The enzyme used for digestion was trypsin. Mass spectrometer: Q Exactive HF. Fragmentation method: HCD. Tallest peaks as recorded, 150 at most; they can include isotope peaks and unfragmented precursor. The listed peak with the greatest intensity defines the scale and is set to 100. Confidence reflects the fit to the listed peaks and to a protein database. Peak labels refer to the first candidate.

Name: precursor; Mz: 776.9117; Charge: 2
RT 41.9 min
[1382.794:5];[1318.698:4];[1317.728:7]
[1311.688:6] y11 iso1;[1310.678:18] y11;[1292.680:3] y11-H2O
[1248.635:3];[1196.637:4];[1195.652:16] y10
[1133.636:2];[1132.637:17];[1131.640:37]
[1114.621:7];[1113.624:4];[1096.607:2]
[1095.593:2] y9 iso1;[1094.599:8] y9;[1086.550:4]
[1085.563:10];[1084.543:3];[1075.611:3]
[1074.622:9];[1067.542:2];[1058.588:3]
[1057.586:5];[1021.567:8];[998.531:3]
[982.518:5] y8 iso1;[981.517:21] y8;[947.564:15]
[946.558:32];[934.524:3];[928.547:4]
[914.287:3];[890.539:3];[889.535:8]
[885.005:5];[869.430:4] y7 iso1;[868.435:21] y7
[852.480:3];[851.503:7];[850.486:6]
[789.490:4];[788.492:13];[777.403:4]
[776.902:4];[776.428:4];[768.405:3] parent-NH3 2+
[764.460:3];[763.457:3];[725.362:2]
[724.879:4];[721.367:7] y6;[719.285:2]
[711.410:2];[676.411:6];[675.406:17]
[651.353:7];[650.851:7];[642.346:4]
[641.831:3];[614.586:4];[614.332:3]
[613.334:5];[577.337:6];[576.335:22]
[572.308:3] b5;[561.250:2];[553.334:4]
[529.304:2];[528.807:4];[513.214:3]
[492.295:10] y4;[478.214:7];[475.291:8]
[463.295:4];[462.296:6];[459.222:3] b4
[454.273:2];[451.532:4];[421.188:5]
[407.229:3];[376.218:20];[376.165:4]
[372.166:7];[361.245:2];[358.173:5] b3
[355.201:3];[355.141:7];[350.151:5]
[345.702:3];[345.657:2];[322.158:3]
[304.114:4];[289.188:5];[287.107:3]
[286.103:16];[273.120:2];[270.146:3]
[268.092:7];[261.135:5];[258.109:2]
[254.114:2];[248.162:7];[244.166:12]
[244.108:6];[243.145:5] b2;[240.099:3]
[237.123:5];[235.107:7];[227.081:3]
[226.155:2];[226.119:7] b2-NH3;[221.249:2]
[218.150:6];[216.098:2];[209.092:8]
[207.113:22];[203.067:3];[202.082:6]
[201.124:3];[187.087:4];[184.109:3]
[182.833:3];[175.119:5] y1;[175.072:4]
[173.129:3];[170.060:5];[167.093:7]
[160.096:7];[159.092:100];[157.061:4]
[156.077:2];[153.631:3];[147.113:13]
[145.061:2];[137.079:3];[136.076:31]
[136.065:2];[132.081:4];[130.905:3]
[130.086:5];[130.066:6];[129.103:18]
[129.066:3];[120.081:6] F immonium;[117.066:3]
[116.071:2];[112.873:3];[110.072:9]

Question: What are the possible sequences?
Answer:
  NKDTLLFNDAFVR [0.99]

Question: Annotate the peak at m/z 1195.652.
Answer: Ion: y10. m/z: 1195.652. Corresponds to the last 10 residues (TLLFNDAFVR), charge 1+.